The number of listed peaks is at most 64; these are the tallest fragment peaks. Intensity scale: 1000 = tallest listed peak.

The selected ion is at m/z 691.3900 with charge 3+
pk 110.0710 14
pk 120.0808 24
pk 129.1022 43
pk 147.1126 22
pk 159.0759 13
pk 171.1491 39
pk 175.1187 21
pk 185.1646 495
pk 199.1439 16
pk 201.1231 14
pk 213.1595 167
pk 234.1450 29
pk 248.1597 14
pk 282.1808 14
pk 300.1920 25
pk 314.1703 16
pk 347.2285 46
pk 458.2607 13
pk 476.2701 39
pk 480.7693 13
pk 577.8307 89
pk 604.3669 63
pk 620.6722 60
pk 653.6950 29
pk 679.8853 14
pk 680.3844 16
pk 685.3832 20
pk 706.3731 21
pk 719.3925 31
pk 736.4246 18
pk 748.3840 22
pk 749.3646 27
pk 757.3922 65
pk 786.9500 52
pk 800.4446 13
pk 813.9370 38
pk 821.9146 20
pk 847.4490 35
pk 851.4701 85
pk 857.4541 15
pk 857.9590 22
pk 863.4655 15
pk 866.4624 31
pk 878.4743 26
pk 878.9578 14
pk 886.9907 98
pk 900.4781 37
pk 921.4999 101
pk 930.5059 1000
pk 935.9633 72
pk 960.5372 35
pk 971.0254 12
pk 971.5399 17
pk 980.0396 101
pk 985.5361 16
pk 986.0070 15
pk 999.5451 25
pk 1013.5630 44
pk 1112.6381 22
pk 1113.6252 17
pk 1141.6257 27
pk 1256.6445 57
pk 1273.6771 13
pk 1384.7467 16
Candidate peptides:
#1 LVSAETLREILQDKELSK (confidence 0.99)
Modifications: none | Elemental formula: C90H158N24O31 | Intensity explained: 77% | Bonds covered: 16 of 17 | Protein match: DNA polymerase subunit gamma-2 (POLG2, Q9UHN1) | Residues: 147-164 | Precursor neutral mass: 2071.148 Da | Order not shown by the fragments: R8-E9
Peak assignments: 147.1126 y1; 234.1450 y2; 347.2285 y3; 476.2701 y4; 604.3669 y5; 719.3925 y6; 847.4490 y7; 960.5372 y8; 480.7693 y8++; 679.8853 y11++; 736.4246 y12++; 786.9500 y13++; 851.4701 y14++; 886.9907 y15++; 930.5059 y16++; 620.6722 y16+++; 980.0396 y17++; 653.6950 y17+++; 213.1595 b2; 300.1920 b3; 999.5451 b9; 1112.6381 b10; 863.4655 b15++; 129.1022 y1-H2O; 458.2607 y4-H2O; 878.4743 y15-NH3++; 921.4999 y16-H2O++; 971.0254 y17-H2O++; 282.1808 b3-H2O; 185.1646 a2; 685.3832 prec-H2O+++; 159.0759 internal SA; 201.1231 internal LS; 680.3844 y11++ iso1

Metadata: Species: Homo sapiens. Enzyme used for proteolysis: trypsin. For these spectra the fragmentation method was HCD.